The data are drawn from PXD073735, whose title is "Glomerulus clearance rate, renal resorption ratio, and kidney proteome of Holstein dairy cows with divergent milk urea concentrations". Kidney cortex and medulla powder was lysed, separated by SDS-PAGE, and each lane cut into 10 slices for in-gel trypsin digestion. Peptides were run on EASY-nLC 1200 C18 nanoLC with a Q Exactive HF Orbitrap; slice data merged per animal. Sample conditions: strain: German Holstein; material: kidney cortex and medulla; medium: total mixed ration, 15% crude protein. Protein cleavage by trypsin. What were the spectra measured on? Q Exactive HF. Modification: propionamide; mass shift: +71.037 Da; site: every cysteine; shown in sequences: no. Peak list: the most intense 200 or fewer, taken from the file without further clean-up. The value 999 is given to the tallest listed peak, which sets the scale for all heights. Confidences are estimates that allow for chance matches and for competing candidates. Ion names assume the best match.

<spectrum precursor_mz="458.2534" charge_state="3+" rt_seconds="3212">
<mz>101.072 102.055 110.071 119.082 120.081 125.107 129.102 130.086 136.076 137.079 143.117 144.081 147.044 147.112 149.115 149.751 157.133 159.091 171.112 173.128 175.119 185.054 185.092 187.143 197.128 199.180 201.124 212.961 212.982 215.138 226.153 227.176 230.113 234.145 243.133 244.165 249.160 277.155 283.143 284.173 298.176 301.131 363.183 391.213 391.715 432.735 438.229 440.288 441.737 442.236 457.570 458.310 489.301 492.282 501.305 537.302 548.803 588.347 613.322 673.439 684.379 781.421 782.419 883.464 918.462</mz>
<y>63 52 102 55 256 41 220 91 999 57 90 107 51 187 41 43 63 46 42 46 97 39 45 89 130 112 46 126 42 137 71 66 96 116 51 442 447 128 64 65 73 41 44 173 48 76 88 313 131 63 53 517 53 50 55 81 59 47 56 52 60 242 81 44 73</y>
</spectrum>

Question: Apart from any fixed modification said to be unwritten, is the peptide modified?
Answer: No.

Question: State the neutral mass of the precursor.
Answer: Subtract 1.00728 from the m/z and multiply the result by 3: 1371.738 Da.

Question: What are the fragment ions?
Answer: 147.112 [y1] | 234.145 [y2] | 363.183 [y3] | 613.322 [y5] | 781.421 [y7] | 391.213 [y7++] | 441.737 [y8++] | 548.803 [y10++] | 277.155 [b2] | 129.102 [y1-H2O] | 130.086 [y1-NH3] | 432.735 [y8-H2O++] | 249.160 [a2] | 187.143 [internal-LT-CO] | 197.128 [internal-LT-H2O] | 199.180 [internal-LL-CO] | 215.138 [internal-LT] | 227.176 [internal-LL] | 243.133 [internal-IE] | 102.055 [immonium E] | 110.071 [immonium H] | 136.076 [immonium Y] | 137.079 [immonium Y M+1] | 391.715 [y7++ M+1] | 442.236 [y8++ M+1] | 782.419 [y7 M+1]

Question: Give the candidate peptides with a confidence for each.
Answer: YLLTTPAHIESK [99%]